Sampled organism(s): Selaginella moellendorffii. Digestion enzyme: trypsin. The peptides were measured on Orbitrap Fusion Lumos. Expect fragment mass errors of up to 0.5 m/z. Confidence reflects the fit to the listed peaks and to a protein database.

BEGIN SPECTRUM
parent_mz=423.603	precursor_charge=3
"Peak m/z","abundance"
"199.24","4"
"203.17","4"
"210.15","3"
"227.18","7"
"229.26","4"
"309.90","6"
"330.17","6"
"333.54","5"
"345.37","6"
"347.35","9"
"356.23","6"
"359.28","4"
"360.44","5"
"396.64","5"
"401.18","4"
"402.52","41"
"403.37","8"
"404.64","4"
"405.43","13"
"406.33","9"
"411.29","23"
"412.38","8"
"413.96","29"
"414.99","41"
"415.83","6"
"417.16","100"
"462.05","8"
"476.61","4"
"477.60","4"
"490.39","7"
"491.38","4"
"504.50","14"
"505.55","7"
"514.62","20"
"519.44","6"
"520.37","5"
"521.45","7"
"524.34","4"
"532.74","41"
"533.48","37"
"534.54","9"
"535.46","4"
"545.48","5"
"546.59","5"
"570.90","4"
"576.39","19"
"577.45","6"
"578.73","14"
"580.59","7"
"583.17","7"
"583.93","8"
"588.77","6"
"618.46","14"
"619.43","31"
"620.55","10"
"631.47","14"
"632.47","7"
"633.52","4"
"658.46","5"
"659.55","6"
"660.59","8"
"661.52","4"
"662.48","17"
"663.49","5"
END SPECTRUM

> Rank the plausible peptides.
LKKPLLGGDLSK
Assignment confidence: highly likely, 95%

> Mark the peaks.
347.35 (y3 or b6^2+), 462.05 (b9^2+), 514.62 (y10^2+), 519.44 (y5), 576.39 (y6), 577.45 (y6 M+1), 578.73 (y11^2+), 580.59 (b5)

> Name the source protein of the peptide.
Uncharacterized protein (SELMODRAFT_233951, D8SG17), residues 1053 to 1064; the same sequence is also encoded elsewhere (other genes: 1).

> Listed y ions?
y5, y6, y10 and y11.

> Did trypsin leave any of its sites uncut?
Missed sites: 1, after K2.

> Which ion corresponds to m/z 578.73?
m/z: 578.73 | Ion: y11^2+ | Description: the last 11 residues (KKPLLGGDLSK), charge 2+